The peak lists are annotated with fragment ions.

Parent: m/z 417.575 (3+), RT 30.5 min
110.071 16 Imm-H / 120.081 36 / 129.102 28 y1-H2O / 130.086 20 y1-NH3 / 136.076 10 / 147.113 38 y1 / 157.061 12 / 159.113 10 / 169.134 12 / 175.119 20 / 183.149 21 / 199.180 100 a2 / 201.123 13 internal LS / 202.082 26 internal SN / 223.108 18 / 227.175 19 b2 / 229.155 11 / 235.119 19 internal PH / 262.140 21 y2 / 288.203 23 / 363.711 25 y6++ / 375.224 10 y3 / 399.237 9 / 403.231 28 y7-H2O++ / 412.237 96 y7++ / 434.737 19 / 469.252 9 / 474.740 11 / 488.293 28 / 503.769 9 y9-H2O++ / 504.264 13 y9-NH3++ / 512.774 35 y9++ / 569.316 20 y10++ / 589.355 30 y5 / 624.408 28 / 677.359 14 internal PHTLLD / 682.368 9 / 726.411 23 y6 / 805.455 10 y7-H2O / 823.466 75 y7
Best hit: LLSNPHTLLDK 0.99
Share of listed intensity explained: 71%
Cleavages seen: 8 of 10
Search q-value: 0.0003
Residues whose order the peaks leave open: S3-N4, T7-L8

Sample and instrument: How were the spectra acquired? On Orbitrap Fusion ETD, using HCD. These are synthetic peptides, not a digest.